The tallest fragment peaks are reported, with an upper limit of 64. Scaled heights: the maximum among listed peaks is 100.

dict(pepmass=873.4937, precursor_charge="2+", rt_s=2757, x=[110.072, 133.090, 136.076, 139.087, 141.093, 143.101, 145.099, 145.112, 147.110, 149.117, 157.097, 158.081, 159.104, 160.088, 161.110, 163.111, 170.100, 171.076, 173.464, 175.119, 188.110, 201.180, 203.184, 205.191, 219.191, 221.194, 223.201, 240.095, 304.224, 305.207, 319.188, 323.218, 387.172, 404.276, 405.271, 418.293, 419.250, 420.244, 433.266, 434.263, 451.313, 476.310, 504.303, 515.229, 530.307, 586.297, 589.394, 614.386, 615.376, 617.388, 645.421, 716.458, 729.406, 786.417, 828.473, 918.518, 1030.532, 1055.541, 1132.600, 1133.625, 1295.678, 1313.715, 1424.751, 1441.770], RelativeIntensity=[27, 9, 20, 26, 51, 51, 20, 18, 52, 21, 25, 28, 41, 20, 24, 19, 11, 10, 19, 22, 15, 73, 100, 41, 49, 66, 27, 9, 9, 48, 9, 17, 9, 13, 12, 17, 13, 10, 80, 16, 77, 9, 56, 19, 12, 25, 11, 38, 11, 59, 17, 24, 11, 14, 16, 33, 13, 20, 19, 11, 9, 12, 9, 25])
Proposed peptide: (+304.21)-QALVSDVDYK(+304.21) (prob. 99%)
Molecular formula: C64[13C]14H128N18[15N]2O24; Explained intensity: 29%; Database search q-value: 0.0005; Termini: one end was not made by the enzyme; Residues whose order the peaks leave open: S5-D6
Peak annotations: 451.313 (y1) | 614.386 (y2) | 729.406 (y3) | 828.473 (y4) | 1030.532 (y6) | 1313.715 (y9) | 433.266 (b1) | 504.303 (b2) | 617.388 (b3) | 716.458 (b4) | 918.518 (b6) | 1132.600 (b8) | 1295.678 (b9) | 405.271 (a1) | 476.310 (a2) | 589.394 (a3) | 136.076 (Imm-Y)

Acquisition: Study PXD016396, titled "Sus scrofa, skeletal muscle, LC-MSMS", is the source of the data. Origin (species): Sus scrofa domesticus. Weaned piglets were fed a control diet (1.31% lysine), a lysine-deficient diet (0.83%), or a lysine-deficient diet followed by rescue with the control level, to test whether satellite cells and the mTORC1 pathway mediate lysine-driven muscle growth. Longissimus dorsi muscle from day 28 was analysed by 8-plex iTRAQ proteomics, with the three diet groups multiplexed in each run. Recorded for this sample: run type: fraction series; strain: Duroc x Landrace x Large White crossbred; material: longissimus dorsi skeletal muscle; multiplexed diets: control (1.31% lysine), lysine deficiency (0.83% lysine), lysine rescue, pooled reference; fraction: 10. The digestion used trypsin. Note that the data were acquired on Orbitrap Fusion with HCD fragmentation.